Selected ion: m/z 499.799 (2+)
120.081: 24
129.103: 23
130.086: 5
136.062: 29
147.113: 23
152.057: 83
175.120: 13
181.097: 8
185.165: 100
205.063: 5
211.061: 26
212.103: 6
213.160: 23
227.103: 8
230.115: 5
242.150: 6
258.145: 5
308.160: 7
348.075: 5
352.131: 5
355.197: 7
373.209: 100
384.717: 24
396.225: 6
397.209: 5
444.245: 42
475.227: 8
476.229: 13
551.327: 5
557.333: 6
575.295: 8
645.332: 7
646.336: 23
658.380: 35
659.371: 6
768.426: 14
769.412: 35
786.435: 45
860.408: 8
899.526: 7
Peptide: VIQTIAPEK - near certain, 99%
Modified residues: none; Formula: C45H79N11O14; Matched intensity: 64%; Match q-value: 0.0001; Organism: Brucella abortus; Observed mass: 997.583 Da; Residues whose order the peaks leave open: P7-E8
Annotation: 147.113 = y1, 373.209 = y3, 444.245 = y4, 557.333 = y5, 658.380 = y6, 786.435 = y7, 899.526 = y8, 213.160 = b2, 129.103 = y1-H2O, 130.086 = y1-NH3, 258.145 = y2-H2O, 355.197 = y3-H2O, 768.426 = y7-H2O, 769.412 = y7-NH3, 384.717 = y7-H2O 2+, 185.165 = a2, 212.103 = internal-QT-H2O, 227.103 = internal-PE, 230.115 = internal-QT, 242.150 = internal-IQ

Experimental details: Sampled organism(s): Brucella abortus. Cells were washed, sonicated in lysis buffer, then proteins were reduced, alkylated and trypsin-digested in solution. Nano-LC C18, 195 min gradient, Q Exactive HF, data-dependent top-15 HCD, label-free quantification with Proteome Discoverer/SEQUEST. Recorded for this sample: strain: 104-M; material: cells. The protease used was trypsin.